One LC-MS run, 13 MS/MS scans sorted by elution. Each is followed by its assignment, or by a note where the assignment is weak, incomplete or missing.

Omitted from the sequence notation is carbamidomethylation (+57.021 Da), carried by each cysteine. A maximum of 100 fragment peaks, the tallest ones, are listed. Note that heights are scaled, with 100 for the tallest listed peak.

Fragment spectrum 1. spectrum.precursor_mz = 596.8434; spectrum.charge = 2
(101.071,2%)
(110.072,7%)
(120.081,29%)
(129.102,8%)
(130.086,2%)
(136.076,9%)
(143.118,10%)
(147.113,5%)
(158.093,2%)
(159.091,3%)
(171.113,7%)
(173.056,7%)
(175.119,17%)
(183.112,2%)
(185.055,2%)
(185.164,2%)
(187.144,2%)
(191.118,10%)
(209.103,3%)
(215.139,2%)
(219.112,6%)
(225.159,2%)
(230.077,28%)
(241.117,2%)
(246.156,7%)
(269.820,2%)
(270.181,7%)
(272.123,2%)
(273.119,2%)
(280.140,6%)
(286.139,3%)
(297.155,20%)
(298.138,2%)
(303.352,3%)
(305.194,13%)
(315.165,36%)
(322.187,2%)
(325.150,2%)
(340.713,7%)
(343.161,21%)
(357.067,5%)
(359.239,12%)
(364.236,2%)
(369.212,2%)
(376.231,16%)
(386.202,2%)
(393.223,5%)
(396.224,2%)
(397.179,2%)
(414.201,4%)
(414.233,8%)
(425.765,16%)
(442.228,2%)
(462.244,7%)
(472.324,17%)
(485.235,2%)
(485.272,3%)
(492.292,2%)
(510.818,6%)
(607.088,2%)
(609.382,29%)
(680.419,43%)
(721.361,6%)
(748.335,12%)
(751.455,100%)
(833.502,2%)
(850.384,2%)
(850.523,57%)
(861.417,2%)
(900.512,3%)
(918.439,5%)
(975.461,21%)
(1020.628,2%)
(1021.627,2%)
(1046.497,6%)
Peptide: GDGLVAAHIIAR
Match confidence: 70%
Other candidates: GDGIVAAHIIAR [30%]
Leucine and isoleucine cannot be told apart here.
Peak annotations for the leading candidate: 110.07 imm(H) | 143.12 int. GL-CO | 158.09 y1-NH3 | 171.11 int. GL | 173.06 b2 | 175.12 y1 | 209.10 int. AH | 230.08 b3 | 246.16 y2 | 270.18 int. GLV | 280.14 int. AAH | 286.14 int. DGL | 315.17 a4 | 322.19 int. AHI | 325.15 b4-H2O | 340.71 y6 2+ | 343.16 b4 | 359.24 y3 | 364.24 int. HII | 376.23 y7 2+ | 393.22 int. AAHI | 414.23 a5 | 425.77 y8 2+ | 442.23 b5 | 472.32 y4 | 510.82 y10 2+ | 609.38 y5 | 680.42 y6 | 721.36 b8 | 751.46 y7 | 833.50 y8-NH3 | 850.52 y8 | 1020.63 y10 | 1021.63 y10 M+1

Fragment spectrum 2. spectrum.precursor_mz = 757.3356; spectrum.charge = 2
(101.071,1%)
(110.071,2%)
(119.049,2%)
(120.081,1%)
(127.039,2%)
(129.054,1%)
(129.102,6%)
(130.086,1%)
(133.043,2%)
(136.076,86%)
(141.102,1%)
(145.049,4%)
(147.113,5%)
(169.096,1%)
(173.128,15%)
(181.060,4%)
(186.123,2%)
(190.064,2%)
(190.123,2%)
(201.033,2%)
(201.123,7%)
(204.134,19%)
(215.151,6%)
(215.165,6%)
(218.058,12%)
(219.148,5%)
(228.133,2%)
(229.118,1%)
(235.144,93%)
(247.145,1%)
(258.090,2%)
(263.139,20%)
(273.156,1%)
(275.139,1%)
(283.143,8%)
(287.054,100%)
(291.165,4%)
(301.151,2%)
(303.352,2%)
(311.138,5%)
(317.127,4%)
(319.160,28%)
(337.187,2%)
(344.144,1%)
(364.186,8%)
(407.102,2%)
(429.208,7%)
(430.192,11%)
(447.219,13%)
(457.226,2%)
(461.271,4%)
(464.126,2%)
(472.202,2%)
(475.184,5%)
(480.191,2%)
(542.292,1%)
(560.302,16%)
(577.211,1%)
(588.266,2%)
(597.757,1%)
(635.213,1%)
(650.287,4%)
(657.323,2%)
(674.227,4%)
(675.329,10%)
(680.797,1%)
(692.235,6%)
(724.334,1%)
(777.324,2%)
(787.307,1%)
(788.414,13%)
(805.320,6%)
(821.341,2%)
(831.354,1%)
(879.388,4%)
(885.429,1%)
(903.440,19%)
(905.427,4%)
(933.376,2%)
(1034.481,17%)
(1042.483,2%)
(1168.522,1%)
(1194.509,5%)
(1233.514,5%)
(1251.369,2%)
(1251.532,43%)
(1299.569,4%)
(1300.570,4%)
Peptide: FVGCM[Oxidation]DLDIQN[Deamidated]GK
Match confidence: 99%
Other candidates: none
Share of listed intensity explained: 24%
Bonds covered: 9 of 12
Peak annotations: 101.07 imm(Q) | 120.08 imm(F) | 129.10 y1-H2O | 130.09 y1-NH3 | 133.04 imm(C(cam)) | 147.11 y1 | 186.12 y2-H2O | 204.13 y2 | 219.15 a2 | 247.15 b2 | 301.15 y3-H2O | 317.13 int. VGC | 319.16 y3 | 344.14 int. DLD | 429.21 y4-H2O | 430.19 y4-NH3 | 447.22 y4 | 457.23 int. DLDI | 472.20 int. DIQN[Deamidated] | 560.30 y5 | 657.32 y6-H2O | 675.33 y6 | 788.41 y7 | 885.43 y8-H2O | 903.44 y8

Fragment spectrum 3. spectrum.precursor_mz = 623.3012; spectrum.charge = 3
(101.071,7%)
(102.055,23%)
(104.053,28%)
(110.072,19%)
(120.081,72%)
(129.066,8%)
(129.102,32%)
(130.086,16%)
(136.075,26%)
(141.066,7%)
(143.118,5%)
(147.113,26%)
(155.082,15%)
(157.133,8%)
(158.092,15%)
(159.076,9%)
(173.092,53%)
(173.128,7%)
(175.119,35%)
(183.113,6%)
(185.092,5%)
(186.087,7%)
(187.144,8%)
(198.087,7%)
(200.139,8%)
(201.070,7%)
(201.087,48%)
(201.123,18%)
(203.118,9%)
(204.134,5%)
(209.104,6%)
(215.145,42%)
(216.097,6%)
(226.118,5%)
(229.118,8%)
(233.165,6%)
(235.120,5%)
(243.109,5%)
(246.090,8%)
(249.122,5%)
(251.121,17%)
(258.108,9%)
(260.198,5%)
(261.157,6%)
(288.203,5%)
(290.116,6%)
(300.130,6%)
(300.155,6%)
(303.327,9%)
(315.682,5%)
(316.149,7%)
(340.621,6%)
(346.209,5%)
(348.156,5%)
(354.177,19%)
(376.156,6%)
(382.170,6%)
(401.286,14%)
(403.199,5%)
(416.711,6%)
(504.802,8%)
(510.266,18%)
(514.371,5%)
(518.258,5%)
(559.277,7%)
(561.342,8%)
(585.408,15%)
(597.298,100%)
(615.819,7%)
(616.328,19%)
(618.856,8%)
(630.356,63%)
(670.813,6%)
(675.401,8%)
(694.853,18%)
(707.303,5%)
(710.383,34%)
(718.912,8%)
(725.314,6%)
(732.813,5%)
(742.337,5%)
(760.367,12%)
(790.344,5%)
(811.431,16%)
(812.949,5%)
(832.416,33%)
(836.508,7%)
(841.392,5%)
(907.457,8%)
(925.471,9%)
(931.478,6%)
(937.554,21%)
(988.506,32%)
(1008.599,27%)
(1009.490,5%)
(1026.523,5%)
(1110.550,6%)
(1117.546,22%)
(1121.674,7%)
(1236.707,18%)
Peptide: AEFM[Oxidation]AALEGVSDPETKR as its M+1 isotope
Match confidence: 99%
Other candidates: none
Share of listed intensity explained: 35%
Bonds covered: 9 of 16
Peak annotations: 102.06 imm(E) | 104.05 imm(M) | 120.08 imm(F) | 158.09 y1-NH3 | 173.09 a2 | 175.12 y1 | 201.09 b2 | 290.12 int. M[Oxidation]AA | 300.16 int. LEG | 315.68 y5 2+ | 348.16 b3 | 403.20 int. M[Oxidation]AAL | 416.71 y7 2+ | 559.28 y10 2+ | 615.82 y11 2+ | 630.36 y5 | 760.37 y14 2+ | 832.42 y7 | 931.48 y8 | 988.51 y9 | 1117.55 y10

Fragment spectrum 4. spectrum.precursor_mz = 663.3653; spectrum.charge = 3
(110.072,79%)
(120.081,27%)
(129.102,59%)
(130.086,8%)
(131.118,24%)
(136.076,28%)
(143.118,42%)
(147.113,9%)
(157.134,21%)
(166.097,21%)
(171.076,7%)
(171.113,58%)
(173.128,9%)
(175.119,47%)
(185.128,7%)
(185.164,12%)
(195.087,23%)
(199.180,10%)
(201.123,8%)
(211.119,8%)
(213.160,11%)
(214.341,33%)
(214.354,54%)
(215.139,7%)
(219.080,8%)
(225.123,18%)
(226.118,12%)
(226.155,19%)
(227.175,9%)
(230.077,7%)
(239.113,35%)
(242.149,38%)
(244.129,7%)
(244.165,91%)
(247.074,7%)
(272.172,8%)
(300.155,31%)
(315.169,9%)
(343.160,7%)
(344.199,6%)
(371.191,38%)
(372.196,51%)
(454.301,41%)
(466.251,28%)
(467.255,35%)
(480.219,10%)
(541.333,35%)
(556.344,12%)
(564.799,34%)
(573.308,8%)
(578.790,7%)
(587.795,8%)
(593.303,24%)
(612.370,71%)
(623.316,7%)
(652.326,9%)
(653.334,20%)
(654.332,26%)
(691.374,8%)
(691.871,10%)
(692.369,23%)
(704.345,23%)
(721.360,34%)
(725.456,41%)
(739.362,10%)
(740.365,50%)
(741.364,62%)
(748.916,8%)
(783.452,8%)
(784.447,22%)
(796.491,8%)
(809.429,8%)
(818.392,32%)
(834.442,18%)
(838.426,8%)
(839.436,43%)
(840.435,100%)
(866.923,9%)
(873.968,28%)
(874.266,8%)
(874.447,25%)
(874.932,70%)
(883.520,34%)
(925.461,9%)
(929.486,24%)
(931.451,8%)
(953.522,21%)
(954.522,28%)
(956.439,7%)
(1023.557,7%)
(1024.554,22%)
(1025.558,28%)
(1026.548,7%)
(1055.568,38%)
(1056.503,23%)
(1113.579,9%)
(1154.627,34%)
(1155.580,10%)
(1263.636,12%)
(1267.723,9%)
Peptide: KDFTILIVTHNMQQAAR as its M+2 isotope
Match confidence: 80%
Other candidates: none
Peak annotations: 110.07 imm(H) | 120.08 imm(F) | 175.12 y1 | 226.12 b2-H2O | 244.13 b2 | 573.31 y5 | 691.37 y12 2+ | 691.87 y12 2+ M+1 | 692.37 y12 2+ M+2 | 704.35 y6 | 818.39 y7 | 929.49 y16 2+ | 1056.50 y9 | 1155.58 y10

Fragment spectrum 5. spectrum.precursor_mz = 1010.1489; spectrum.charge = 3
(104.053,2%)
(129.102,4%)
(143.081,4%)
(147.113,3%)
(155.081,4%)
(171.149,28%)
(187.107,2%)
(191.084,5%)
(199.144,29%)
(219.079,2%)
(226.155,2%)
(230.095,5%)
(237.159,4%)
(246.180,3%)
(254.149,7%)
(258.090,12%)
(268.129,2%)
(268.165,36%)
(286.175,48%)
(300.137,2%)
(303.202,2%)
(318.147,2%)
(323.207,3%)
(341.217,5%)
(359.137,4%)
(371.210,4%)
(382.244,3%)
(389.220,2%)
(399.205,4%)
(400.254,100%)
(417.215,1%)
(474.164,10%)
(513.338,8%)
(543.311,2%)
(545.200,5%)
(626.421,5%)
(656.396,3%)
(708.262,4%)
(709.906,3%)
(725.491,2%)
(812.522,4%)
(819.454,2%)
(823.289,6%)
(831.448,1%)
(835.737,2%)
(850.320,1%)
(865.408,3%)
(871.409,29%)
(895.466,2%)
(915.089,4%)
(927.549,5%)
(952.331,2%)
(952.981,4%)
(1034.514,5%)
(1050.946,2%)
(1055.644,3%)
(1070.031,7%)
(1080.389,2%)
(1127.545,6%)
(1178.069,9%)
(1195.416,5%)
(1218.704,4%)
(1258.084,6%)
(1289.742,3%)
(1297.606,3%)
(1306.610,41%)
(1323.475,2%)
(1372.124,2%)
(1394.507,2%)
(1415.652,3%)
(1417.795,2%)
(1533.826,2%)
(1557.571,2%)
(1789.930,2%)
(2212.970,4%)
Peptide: VVSMP[Oxidation]S[Formyl]TCAFDTQDQAYRDSVLIPGVK
Match confidence: 90%
Other candidates: none
Share of listed intensity explained: 68%
Bonds covered: 14 of 26
Peak annotations: 104.05 imm(M) | 129.10 y1-H2O | 147.11 y1 | 155.08 int. PG | 171.15 a2 | 187.11 int. VS | 191.08 int. SM-CO | 199.14 b2 | 219.08 int. SM | 246.18 y2 | 254.15 int. PGV | 268.17 b3-H2O | 286.18 b3 | 300.14 int. VSM-H2O | 303.20 y3 | 318.15 int. VSM | 382.24 y4-H2O | 389.22 a4 | 399.21 b4-H2O | 400.25 y4 | 417.22 b4 | 513.34 y5 | 626.42 y6 | 708.26 int. P[Oxidation]S[Formyl]TCAF | 725.49 y7 | 812.52 y8 | 895.47 y16 2+ | 915.09 y24 3+ | 927.55 y9 | 952.98 y17 2+ | 1297.61 y23-H2O 2+ | 1306.61 y23 2+ | 1372.12 y24 2+ | 1415.65 y25 2+ | 1789.93 y16

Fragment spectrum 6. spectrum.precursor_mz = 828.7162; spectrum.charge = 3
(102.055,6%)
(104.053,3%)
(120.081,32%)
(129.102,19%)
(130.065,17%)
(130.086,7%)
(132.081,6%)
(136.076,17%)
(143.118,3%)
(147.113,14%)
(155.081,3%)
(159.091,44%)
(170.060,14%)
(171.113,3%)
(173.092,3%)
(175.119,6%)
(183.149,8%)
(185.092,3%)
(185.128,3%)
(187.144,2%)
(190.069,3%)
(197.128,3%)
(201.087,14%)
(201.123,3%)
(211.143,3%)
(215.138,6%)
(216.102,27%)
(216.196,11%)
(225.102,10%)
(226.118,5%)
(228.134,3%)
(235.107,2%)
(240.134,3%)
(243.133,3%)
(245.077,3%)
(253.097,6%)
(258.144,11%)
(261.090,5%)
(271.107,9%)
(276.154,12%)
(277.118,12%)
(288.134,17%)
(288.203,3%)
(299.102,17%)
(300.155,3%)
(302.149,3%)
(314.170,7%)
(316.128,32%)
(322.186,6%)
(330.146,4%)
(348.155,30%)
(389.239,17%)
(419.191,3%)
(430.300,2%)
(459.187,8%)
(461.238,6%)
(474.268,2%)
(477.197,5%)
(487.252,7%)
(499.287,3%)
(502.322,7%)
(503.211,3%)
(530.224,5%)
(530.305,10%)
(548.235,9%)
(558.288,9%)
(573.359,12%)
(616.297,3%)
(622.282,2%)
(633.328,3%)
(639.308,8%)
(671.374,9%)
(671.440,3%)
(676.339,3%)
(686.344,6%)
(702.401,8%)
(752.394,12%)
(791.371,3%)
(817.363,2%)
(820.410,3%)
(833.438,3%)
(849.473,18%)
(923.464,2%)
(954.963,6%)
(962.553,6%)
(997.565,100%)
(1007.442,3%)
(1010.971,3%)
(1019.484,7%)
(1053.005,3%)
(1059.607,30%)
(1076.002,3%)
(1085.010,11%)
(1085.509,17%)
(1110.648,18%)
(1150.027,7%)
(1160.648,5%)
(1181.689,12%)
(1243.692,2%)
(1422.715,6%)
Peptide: none found

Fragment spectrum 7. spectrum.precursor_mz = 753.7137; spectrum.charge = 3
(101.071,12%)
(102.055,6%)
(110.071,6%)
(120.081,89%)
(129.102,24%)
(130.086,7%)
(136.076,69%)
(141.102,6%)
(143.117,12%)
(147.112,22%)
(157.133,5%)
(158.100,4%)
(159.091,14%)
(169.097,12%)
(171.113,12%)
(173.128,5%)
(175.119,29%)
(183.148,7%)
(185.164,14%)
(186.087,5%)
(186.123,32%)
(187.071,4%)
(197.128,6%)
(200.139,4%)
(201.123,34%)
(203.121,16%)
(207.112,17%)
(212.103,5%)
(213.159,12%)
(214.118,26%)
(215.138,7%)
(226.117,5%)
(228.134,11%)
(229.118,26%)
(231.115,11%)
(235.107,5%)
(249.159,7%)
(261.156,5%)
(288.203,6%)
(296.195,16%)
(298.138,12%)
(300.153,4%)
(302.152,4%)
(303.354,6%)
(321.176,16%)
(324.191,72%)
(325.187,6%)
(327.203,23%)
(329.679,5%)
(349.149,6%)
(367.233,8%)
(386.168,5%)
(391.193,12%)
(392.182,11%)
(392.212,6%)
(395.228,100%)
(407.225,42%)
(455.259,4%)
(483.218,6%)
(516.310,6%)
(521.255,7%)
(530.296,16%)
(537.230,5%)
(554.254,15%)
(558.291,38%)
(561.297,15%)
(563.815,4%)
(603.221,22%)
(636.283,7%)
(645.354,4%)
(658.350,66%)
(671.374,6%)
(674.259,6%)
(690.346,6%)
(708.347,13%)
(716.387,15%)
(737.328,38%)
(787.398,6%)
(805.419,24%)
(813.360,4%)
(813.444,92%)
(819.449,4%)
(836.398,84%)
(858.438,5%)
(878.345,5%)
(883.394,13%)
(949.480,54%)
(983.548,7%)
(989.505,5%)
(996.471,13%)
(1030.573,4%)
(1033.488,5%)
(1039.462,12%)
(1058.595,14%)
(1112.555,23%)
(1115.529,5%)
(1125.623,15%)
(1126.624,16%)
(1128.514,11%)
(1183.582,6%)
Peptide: NVLQPM[Oxidation]GWDAFGLPAENAALK as its M+1 isotope
Match confidence: 85%
Other candidates: NVLQPMGW[Oxidation]DAFGLPAENAALK as its M+1 isotope [10%]
Same sequence; the site is what is uncertain.
Share of listed intensity explained: 30%
Bonds covered: 10 of 20
Peak annotations for the leading candidate: 101.07 imm(Q) | 102.06 imm(E) | 120.08 imm(F) | 129.10 y1-H2O | 130.09 y1-NH3 | 147.11 y1 | 159.09 imm(W) | 186.12 a2 | 214.12 b2 | 298.14 int. PAE | 327.20 b3 | 386.17 int. AENA | 407.23 y8 2+ | 455.26 b4 | 483.22 int. PAENA | 516.31 y5 | 554.25 int. PAENAA | 603.22 int. PM[Oxidation]GWD | 645.35 y6 | 674.26 int. PM[Oxidation]GWDA | 716.39 y7 | 813.44 y8 | 983.55 y10 | 1039.46 b9-H2O | 1128.51 b10

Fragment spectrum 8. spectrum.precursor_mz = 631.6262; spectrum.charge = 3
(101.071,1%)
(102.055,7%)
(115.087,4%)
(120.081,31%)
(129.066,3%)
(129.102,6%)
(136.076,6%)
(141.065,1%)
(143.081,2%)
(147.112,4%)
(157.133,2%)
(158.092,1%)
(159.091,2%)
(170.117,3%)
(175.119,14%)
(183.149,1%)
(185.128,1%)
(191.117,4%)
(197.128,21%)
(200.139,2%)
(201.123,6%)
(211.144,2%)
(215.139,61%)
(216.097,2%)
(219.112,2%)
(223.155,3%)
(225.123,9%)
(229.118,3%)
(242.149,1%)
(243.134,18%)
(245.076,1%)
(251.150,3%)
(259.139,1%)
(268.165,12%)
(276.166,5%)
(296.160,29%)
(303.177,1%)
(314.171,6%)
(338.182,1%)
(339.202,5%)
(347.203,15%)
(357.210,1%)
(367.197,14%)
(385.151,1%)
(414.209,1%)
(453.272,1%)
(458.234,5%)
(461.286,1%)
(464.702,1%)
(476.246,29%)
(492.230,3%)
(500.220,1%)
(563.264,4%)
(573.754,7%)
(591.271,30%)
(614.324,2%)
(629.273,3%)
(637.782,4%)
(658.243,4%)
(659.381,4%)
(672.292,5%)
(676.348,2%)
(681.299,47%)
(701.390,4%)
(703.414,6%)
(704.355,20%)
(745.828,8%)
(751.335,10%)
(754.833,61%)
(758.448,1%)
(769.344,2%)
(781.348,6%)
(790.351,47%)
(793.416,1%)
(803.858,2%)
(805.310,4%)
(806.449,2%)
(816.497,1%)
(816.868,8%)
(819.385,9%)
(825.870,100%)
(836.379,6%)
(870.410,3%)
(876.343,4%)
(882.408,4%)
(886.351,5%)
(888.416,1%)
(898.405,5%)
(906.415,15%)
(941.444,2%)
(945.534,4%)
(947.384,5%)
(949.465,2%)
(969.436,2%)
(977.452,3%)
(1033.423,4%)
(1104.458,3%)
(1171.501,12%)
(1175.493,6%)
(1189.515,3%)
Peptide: ELAAFSQFASDLDEATR + a sodium ion in place of a proton (+21.982 Da) (site open)
Match confidence: 90%
Other candidates: none
Peak annotations: 101.07 imm(Q) | 102.06 a1 | 115.09 int. AA-CO | 120.08 imm(F) | 143.08 int. AA | 157.13 int. LA-CO | 158.09 y1-NH3 | 175.12 y1 | 185.13 int. LA | 191.12 int. AF-CO | 201.12 int. LD-CO | 215.14 a2 | 216.10 int. SQ | 219.11 int. AF | 225.12 b2-H2O | 229.12 int. LD | 243.13 b2 | 245.08 int. DE | 259.14 y2-NH3 | 276.17 y2 | 296.16 b3-H2O | 314.17 b3 | 347.20 y3 | 367.20 b4-H2O | 458.23 y4-H2O | 464.70 y8 2+ | 476.25 y4 | 500.22 y9 2+ | 573.75 y10 2+ | 591.27 y5 | 629.27 y11-NH3 2+ | 637.78 y11 2+ | 672.29 y12-H2O 2+ | 681.30 y12 2+ | 704.36 y6 | 745.83 y13-H2O 2+ | 754.83 y13 2+ | 781.35 y14-H2O 2+ | 790.35 y14 2+ | 816.87 y15-H2O 2+ | 825.87 y15 2+ | 882.41 y16 2+ | 1171.50 b11-H2O | 1189.52 b11

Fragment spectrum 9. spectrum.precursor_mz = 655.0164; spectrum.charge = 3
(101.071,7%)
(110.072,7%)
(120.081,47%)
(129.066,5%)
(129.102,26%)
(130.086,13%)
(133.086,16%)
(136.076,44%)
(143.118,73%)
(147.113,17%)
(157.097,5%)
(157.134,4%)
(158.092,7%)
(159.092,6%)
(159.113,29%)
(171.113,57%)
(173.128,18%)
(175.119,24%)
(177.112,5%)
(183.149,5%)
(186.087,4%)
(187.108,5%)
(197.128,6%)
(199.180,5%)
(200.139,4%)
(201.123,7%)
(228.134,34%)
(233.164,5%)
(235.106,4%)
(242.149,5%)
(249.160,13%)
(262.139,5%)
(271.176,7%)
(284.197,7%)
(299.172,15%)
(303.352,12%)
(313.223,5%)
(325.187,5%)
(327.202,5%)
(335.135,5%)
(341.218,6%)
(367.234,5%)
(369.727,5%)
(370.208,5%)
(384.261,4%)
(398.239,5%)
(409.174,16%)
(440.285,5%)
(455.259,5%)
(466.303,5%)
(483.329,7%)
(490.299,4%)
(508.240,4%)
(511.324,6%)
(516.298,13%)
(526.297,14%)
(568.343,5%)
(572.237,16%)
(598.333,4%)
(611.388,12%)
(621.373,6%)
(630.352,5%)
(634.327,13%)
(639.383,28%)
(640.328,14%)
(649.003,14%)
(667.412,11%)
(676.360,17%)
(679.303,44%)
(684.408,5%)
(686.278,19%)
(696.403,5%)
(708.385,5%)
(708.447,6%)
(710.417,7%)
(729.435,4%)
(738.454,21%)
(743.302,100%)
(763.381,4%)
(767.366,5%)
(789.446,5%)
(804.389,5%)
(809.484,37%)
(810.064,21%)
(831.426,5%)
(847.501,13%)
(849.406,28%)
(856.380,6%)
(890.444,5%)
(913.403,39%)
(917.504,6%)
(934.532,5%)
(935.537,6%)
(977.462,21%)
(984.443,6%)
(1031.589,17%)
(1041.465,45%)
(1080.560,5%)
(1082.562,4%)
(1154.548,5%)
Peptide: ANIVVLGAGTGGMPAAYELR as its M+3 isotope
Match confidence: 45%
Other candidates: none
Peak annotations: 136.08 imm(Y) | 158.09 a2 | 175.12 y1 | 186.09 b2 | 271.18 a3 | 299.17 b3 | 398.24 b4 | 667.41 b7 | 738.45 b8 | 935.54 b11-H2O

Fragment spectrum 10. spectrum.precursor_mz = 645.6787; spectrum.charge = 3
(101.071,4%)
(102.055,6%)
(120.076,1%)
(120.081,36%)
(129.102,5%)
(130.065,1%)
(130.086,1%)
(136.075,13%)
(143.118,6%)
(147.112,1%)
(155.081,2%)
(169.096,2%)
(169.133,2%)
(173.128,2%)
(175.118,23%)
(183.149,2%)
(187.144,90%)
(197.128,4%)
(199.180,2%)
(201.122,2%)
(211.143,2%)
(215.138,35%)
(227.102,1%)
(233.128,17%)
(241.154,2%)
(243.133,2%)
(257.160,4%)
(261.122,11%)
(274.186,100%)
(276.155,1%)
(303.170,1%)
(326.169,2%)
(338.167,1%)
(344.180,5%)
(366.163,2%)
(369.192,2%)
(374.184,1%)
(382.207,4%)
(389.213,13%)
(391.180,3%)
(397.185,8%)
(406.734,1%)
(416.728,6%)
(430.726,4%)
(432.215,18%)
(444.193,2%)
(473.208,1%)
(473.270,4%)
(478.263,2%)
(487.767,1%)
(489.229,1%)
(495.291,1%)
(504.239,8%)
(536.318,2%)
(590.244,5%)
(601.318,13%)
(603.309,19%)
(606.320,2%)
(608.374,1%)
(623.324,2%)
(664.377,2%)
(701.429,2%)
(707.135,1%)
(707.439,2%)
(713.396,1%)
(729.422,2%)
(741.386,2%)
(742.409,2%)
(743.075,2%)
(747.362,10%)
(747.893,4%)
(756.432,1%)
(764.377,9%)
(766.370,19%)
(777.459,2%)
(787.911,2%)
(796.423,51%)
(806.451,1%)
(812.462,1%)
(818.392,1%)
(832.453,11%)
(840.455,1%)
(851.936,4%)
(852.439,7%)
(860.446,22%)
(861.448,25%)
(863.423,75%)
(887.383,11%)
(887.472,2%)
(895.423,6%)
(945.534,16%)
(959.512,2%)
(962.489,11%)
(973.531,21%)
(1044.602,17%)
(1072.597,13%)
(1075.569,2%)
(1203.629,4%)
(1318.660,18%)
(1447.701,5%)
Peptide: unknown

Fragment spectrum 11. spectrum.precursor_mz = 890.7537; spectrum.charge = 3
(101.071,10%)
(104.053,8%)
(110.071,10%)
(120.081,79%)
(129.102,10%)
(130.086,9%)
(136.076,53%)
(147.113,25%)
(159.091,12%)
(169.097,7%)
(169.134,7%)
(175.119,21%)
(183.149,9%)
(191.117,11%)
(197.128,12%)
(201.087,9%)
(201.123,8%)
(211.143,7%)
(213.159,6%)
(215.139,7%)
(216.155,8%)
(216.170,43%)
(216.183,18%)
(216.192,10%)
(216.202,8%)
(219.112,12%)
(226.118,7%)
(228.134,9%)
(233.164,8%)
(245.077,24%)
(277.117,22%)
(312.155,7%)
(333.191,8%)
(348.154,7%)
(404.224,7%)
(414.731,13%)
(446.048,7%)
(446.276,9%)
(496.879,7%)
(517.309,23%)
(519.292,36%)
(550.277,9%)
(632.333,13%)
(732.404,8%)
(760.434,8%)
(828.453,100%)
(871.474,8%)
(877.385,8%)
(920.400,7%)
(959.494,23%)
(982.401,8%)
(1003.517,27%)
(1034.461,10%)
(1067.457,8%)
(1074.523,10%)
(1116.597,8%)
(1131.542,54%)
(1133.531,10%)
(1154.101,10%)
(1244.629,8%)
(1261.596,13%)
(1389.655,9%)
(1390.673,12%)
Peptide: FEEAN[Deamidated]GGTLFLDEIGDMPVDLQTR as its M+2 isotope
Match confidence: 90%
Other candidates: none
Share of listed intensity explained: 48%
Bonds covered: 12 of 23
Peak annotations: 101.07 imm(Q) | 104.05 imm(M) | 120.08 imm(F) | 169.13 int. PV-CO | 175.12 y1 | 197.13 int. PV | 201.09 int. EA | 215.14 int. TL | 245.08 int. DE | 277.12 b2 | 312.16 int. PVD | 404.22 y3 | 414.73 y7 2+ | 517.31 y4 | 632.33 y5 | 828.45 y7 | 920.40 b9 | 959.49 y8 | 1067.46 b10 | 1074.52 y9 | 1131.54 y10 | 1244.63 y11

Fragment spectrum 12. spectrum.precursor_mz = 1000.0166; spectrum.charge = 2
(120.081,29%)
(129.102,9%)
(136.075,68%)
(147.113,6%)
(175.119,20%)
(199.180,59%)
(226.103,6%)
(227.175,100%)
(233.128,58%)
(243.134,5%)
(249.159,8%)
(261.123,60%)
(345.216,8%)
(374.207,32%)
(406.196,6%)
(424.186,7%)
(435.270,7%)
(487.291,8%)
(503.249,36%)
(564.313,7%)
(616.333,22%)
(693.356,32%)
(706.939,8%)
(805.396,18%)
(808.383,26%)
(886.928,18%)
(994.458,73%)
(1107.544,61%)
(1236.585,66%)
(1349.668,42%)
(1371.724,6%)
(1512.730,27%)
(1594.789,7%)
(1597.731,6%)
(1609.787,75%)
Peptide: no confident match

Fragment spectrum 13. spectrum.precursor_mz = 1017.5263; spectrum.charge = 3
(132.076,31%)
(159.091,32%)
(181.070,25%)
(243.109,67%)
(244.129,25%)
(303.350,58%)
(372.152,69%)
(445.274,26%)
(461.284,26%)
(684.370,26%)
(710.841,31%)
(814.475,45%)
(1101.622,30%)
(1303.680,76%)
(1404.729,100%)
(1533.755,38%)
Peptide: NQEVDPLHIMWGLLTN[Deamidated]SSSLLQQALNK
Match confidence: 90%
Other candidates: none
Share of listed intensity explained: 84%
Bonds covered: 9 of 26
Peak annotations: 159.09 imm(W) | 243.11 b2 | 244.13 y2-NH3 | 372.15 b3 | 445.27 y4 | 461.28 int. PLHI | 684.37 y6-NH3 | 710.84 b12 2+ | 814.48 y7 | 1101.62 y10 | 1303.68 y12 | 1404.73 y13 | 1533.76 b13

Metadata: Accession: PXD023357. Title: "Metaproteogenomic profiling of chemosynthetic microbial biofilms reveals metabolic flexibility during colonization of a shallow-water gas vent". Experimental condition: organism: microbial mat metagenome (Epsilon- and Gammaproteobacteria); material: filamentous microbial biofilm; setting: shallow-water marine gas vent, about 3 m depth; extract: total protein, Laemmli buffer and urea, in-gel trypsin digest; method: label-free nanoLC-MS/MS, C18, Q Exactive HF, data-dependent acquisition. Digest: trypsin.